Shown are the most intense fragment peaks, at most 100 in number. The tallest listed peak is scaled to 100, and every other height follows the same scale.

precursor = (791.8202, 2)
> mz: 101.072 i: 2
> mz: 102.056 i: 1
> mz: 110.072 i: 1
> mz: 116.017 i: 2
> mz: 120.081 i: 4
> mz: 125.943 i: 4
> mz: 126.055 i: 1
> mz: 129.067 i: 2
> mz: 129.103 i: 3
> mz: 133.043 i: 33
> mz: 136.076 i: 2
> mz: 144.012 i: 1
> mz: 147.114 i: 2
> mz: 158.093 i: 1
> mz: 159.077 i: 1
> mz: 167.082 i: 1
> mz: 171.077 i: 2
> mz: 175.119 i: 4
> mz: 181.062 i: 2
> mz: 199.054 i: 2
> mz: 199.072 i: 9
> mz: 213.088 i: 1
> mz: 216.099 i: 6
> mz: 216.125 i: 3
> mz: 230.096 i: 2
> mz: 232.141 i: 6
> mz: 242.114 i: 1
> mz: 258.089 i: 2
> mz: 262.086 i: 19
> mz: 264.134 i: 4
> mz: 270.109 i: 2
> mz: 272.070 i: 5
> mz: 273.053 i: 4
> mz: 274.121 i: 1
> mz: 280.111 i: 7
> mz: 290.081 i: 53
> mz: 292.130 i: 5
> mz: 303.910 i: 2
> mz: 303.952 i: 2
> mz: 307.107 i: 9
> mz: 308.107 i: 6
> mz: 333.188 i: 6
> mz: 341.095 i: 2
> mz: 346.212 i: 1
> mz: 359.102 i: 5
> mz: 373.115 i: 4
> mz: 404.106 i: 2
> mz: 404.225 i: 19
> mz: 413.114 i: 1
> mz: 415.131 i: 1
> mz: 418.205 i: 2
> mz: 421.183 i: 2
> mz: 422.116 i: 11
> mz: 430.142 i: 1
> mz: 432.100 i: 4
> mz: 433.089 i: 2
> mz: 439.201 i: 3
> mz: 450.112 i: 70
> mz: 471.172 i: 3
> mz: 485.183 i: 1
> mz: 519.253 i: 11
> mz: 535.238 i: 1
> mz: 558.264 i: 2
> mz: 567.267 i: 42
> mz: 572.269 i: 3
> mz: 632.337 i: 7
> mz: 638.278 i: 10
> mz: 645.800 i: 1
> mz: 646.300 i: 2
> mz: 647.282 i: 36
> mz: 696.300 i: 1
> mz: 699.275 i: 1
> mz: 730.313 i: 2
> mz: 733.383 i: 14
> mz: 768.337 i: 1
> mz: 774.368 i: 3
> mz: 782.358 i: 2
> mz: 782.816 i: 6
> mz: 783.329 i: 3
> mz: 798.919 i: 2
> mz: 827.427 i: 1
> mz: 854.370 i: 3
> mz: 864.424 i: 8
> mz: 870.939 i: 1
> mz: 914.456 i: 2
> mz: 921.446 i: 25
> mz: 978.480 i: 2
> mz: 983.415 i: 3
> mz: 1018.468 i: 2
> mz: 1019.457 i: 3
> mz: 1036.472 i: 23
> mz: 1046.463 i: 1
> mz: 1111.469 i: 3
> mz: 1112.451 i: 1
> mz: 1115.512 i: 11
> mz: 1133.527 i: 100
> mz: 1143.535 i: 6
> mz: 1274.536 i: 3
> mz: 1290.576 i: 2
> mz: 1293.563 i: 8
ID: C(cam)EC(cam)PN(deam)GMTLDATGR 99%
Share of listed intensity explained: 77% | Protein match: Fibrillin-1 (Fbn1, Q61554) | Protein positions: 937-950 | Organism: Mus musculus | Measured neutral mass: 1581.626 Da | Order not shown by the fragments: C1-E2
Peak identities: y1 +R 175.119 | y2 +G 232.141 | y3 +T 333.188 | y4 +A 404.225 | y5 +D 519.253 | y6 +L 632.337 | y7 +T 733.383 | y8 +M 864.424 | y9 +G 921.446 | y10 +N(deam) 1036.472 | y11 +P 1133.527 | y11++ 567.267 | y12 +C(cam) 1293.563 | y12++ 647.282 | b2 +C(cam)E 290.081 | b3 +C(cam) 450.112 | y1-NH3 158.093 | y10-H2O 1018.468 | y10-NH3 1019.457 | y11-H2O 1115.512 | y11-H2O++ 558.264 | y12-H2O++ 638.278 | b2-H2O 272.070 | b3-H2O 432.100 | a1 133.043 | a2 262.086 | a3 422.116 | prec-H2O++ 782.816 | int(TG) 159.077 | int(PN(deam)) 213.088 | int(C(cam)P-CO) 230.096 | int(C(cam)P) 258.089 | int(PN(deam)G) 270.109 | int(C(cam)PN(deam)) 373.115 | int(C(cam)PN(deam)G) 430.142 | E immonium 102.056

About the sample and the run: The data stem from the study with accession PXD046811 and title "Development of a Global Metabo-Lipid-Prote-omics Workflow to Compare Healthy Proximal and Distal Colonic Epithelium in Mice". The sample was sourced from Mus musculus. Conditions of this sample: genotype: wild type; health: healthy. Digestion of the proteins employed trypsin. Fragmentation by HCD; spectra measured on Q Exactive HF-X.